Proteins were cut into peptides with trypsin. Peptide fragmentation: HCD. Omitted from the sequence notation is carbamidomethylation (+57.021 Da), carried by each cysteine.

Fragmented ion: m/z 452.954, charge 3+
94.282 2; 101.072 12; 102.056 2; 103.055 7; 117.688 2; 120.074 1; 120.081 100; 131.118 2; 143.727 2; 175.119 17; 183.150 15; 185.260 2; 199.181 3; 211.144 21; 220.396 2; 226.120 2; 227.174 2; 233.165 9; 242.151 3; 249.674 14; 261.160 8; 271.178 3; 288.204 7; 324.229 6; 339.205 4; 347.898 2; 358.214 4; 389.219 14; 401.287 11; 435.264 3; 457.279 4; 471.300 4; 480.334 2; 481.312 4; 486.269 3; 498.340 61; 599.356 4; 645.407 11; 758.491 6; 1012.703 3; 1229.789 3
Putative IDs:
- FLQPLLFPLIR - 99%
Mods: none | Molecular formula: C69H109N15O13 | Calculated mass: 1355.8329 Da | Matched intensity: 90% | Cleavages seen: 9 of 10 | Measured neutral mass: 1355.840 Da | Order taken from the database: F1-L2
Fragment matches: imm Q 101.072, imm F 120.081, y1 175.119, int PL-28 183.150, int LL-28 199.181, int PL 211.144, int QP 226.120, int LL 227.174, a2 233.165, int LQ 242.151, y4^2+ 249.674, b2 261.160, y2-17 271.178, y2 288.204, int PLL 324.229, int LQP 339.205, int LFP 358.214, b3 389.219, y3 401.287, int PLLF 471.300, y4-17 481.312, b4 486.269, y4 498.340, b5 599.356, y5 645.407, y6 758.491